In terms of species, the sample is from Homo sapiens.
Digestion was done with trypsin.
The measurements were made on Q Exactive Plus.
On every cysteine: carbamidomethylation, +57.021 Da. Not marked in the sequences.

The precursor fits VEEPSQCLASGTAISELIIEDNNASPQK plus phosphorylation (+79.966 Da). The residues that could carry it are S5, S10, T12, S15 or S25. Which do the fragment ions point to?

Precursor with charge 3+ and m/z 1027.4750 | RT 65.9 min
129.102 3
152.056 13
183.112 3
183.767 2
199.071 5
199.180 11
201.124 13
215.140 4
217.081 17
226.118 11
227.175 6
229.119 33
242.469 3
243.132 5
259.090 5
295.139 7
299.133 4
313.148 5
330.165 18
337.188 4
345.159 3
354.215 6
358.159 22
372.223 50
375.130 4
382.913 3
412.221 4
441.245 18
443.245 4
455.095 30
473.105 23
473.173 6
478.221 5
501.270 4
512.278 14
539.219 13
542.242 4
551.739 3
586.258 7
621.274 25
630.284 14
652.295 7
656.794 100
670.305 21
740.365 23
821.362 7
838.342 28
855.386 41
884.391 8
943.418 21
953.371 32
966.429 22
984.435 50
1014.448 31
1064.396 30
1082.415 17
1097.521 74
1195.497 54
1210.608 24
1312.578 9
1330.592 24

y7 at 838.342, y8 at 953.371 and y10 at 1195.497 will fit S25 but will not fit S15. Supporting ion data: y7 at 838.342, y8 at 953.371 and y10 at 1195.497. Fit: S25, not T12. A modification at S25 accounts for y7 at 838.342, y8 at 953.371 and y10 at 1195.497, whereas one at S10 does not. Answer: S25 (VEEPSQCLASGTAISELIIEDNNAS[Phospho]PQK).

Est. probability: 99%
Fragment matches: 372.223 is y3 +PQK; 539.219 is y4 +S[Phospho]; 838.342 is y7 +NNA; 953.371 is y8 +D; 1082.415 is y9 +E; 1195.497 is y10 +I; 229.119 is b2 +VE; 358.159 is b3 +E; 542.242 is b5 +PS; 670.305 is b6 +Q; 943.418 is b8 +CL; 1014.448 is b9 +A; 1330.592 is b13; 129.102 is y1-H2O; 354.215 is y3-H2O; 441.245 is y4-H3PO4; 512.278 is y5-H3PO4; 740.365 is y7-H3PO4; 855.386 is y8-H3PO4; 984.435 is y9-H3PO4; 1064.396 is y9-H2O; 1097.521 is y10-H3PO4; 1210.608 is y11-H3PO4; 652.295 is b6-H2O; 1312.578 is b13-H2O; 201.124 is a2; 330.165 is a3; 199.071 is SE-H2O internal; 199.180 is LI-CO internal; 215.140 is EL-CO internal; 217.081 is SE internal; 226.118 is PQ internal; 227.175 is LI internal; 243.132 is EL internal; 259.090 is EE internal; 295.139 is PSQ-H2O internal; 313.148 is PSQ internal; 345.159 is CLA internal